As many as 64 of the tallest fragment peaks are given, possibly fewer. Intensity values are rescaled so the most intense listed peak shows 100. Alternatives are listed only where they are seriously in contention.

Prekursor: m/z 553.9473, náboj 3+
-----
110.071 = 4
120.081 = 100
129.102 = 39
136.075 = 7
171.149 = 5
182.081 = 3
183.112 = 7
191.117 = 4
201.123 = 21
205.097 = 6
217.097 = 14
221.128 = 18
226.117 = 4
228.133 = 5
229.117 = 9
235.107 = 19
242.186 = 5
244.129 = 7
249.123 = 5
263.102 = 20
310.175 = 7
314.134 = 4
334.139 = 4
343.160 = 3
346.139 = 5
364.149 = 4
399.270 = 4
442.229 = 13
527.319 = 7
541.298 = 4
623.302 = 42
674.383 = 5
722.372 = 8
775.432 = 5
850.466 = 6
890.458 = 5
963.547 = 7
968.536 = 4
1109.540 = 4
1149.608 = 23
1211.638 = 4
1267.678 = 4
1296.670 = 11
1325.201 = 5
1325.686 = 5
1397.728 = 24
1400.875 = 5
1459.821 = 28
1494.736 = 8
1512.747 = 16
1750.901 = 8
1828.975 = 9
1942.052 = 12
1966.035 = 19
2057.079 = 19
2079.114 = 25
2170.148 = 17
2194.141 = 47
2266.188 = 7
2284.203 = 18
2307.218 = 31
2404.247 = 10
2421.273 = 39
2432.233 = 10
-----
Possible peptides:
#1 FDTFGELKVPTDKY (99%)
Formula: C78H114N16O24
Mass error: +0.5 ppm
Share of listed intensity explained: 39%
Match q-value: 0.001
Peak labels: 182.081: y1, 310.175: y2, 623.302: y5, 722.372: y6, 850.466: y7, 963.547: y8, 1149.608: y10, 1296.670: y11, 1397.728: y12, 1512.747: y13, 263.102: b2, 364.149: b3, 1494.736: y13-H2O, 346.139: b3-H2O, 235.107: a2, 314.134: int PTD, 334.139: int FGE, 442.229: int PTDK, 120.081: imm F, 136.075: imm Y

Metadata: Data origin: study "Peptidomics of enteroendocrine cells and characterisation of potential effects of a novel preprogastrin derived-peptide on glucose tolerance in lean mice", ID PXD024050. Origin (species): Mus musculus. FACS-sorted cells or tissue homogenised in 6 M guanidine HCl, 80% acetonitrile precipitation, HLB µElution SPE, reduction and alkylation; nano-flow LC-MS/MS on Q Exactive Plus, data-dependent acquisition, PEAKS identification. No protease was used to prepare these peptides.